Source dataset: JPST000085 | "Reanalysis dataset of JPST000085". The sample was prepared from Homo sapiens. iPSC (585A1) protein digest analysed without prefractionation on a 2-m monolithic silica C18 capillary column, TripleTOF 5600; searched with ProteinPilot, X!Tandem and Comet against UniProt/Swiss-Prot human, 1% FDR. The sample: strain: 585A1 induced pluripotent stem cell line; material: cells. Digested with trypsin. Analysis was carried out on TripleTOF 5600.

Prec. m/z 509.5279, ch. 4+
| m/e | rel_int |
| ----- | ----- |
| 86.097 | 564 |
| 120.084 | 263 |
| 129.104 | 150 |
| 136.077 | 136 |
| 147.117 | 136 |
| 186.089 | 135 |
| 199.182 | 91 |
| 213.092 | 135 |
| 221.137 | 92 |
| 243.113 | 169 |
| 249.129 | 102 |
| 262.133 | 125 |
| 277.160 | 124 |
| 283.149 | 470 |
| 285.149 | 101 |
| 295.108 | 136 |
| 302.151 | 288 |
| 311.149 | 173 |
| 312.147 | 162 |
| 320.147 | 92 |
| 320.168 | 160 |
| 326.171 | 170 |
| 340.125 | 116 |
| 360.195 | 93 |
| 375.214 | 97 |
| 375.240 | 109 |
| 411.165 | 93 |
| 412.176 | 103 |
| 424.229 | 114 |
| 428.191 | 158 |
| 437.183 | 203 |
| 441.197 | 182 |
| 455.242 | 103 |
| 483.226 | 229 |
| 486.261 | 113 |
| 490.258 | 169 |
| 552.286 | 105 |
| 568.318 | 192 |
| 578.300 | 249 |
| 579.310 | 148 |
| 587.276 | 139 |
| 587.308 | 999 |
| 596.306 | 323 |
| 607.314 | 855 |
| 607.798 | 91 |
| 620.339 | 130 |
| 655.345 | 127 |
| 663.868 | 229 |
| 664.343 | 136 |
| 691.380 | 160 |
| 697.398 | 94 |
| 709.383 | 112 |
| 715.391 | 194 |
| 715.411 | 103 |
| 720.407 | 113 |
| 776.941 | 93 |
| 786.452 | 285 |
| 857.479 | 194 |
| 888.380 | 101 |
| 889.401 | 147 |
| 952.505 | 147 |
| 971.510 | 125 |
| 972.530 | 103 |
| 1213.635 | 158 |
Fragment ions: Imm-L/I at 86.10, y1-H2O+ at 129.10, Imm-Y at 136.08, internal NA at 186.09, y5-H2O++ at 285.15, b3-H2O+ at 302.15, internal PDL at 326.17, internal PDLD at 441.20, b4+ at 483.23, y9++ at 486.26, y4+ at 490.26, a5+ at 568.32, b5-H2O+ at 578.30, y5+ at 587.31, b5+ at 596.31, y12++ at 607.31, y18+++ at 655.35, b6-H2O+ at 691.38, y6-H2O+ at 697.40, b6+ at 709.38, y6+ at 715.39, y14++ at 720.41, y15++ at 776.94, y8+ at 857.48, y9+ at 971.51, y12+ at 1213.64
Shortlist: {"ATFYLLIGNANAAKPDLDK": 0.99}
PTMs: none | Formula: C93H147N23O28 | Calculated mass: 2034.0786 Da | Intensity explained: 53% | Bonds covered: 10 of 18 | Protein: Mitochondrial import receptor subunit TOM70 (TOMM70, O94826) | Protein positions: 336-354 | Protein's organism: Homo sapiens | Order not shown by the fragments: T2-Y4, G8-A10, D16-K19